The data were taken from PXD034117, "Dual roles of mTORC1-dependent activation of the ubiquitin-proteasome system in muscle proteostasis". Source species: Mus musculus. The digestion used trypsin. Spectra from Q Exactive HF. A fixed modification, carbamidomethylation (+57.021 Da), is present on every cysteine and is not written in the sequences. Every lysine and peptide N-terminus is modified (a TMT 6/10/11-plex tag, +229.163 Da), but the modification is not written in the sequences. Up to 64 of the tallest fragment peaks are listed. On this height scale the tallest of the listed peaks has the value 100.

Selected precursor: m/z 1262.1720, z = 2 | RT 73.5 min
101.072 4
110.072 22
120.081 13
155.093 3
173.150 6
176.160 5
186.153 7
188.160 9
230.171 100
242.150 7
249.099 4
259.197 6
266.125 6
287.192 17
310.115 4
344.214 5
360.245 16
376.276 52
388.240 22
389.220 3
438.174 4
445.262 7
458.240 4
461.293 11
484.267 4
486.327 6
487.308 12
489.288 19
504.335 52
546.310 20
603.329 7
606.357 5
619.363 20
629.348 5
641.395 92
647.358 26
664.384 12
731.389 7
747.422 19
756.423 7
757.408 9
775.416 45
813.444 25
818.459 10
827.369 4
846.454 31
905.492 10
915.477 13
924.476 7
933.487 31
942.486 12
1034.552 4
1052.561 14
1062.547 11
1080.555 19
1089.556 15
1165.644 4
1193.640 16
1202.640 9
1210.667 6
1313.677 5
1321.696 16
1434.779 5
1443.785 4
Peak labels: 376.28 [y_1]; 504.34 [y_2]; 641.40 [y_3]; 756.42 [y_4]; 813.44 [y_5]; 942.49 [y_6]; 1089.56 [y_7]; 1202.64 [y_8]; 1443.79 [y_10]; 287.19 [b_1]; 388.24 [b_2]; 489.29 [b_3]; 546.31 [b_4]; 647.36 [b_5]; 775.42 [b_6]; 846.45 [b_7]; 933.49 [b_8]; 1080.56 [b_9]; 1193.64 [b_10]; 1321.70 [b_11]; 1434.78 [b_12]; 486.33 [y_2-H2O]; 487.31 [y_2-NH3]; 924.48 [y_6-H2O]; 1313.68 [y_9-NH3]; 629.35 [b_5-H2O]; 757.41 [b_6-H2O]; 915.48 [b_8-H2O]; 1062.55 [b_9-H2O]; 259.20 [a_1]; 360.25 [a_2]; 461.29 [a_3]; 619.36 [a_5]; 747.42 [a_6]; 818.46 [a_7]; 905.49 [a_8]; 1052.56 [a_9]; 1165.64 [a_10]; 242.15 [internal LQ]; 266.13 [internal HQ]; 310.12 [internal GDH]; 389.22 [internal FLQ]; 438.17 [internal GDHQ]; 101.07 [immonium Q]; 110.07 [immonium H]; 120.08 [immonium F]; 230.17 [intact tag]
Sequence: GTTGTQASFLQLFEGDHQK (0.99)
Modified residues: only the fixed ones
Calculated monoisotopic mass: 2522.3171 Da
Mass error: +4.9 ppm
Matched intensity: 90%
Bonds covered: 18 of 18
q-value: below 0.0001
From protein: Adenylosuccinate lyase (Adsl, P54822)
Residues the ladder does not order: none